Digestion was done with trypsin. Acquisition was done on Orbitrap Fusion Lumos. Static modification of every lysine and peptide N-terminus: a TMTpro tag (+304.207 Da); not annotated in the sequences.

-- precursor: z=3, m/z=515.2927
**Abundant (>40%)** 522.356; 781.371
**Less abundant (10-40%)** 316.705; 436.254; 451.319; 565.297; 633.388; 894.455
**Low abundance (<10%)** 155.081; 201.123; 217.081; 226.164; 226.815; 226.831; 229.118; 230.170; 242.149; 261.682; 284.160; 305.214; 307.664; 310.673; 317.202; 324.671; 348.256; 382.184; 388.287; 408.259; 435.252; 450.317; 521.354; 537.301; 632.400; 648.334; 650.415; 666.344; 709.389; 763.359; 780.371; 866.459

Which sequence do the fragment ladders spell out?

The precursor ion at m/z 515.2927 carries charge 3+, so its neutral mass is 1542.856 Da.

Reading the y ions from the C-terminus, with water plus a proton (19.018) as the start:
y1 451.319: +432.301 = K(+304.21)
y2 522.356: +71.037 = A
y3 650.415: +128.059 = Q
Last y ion to whole peptide (MH+): 893.45 = an unresolved gap

The b ions, taken from the N-terminus, build up from a proton (1.007):
b1 436.254: +435.247 = M with the terminal +304.21
b2 565.297: +129.043 = E
b3 666.344: +101.047 = T
b4 781.371: +115.027 = D
b5 894.455: +113.084 = L/I
What is left from the last b ion to MH+ less water: 631.40 = an unresolved gap

The peptide that matches is METDLQAK, with a calculated mass of 1542.857 Da. Note that the steps do not separate L from I.

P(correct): 99%
Marked peaks: int DL-CO = 201.123, int TD = 217.081, y1²⁺ = 226.164, int DL = 229.118, int LQ = 242.149, y2²⁺ = 261.682, intact tag = 305.214, y3-NH3²⁺ = 317.202, a1 = 408.259, b1 = 436.254, y1 = 451.319, y2 = 522.356, a2 = 537.301, b2 = 565.297, y3-H2O = 632.400, y3-NH3 = 633.388, b3-H2O = 648.334, y3 = 650.415, b3 = 666.344, b4-H2O = 763.359, b4 = 781.371, a5 = 866.459, b5 = 894.455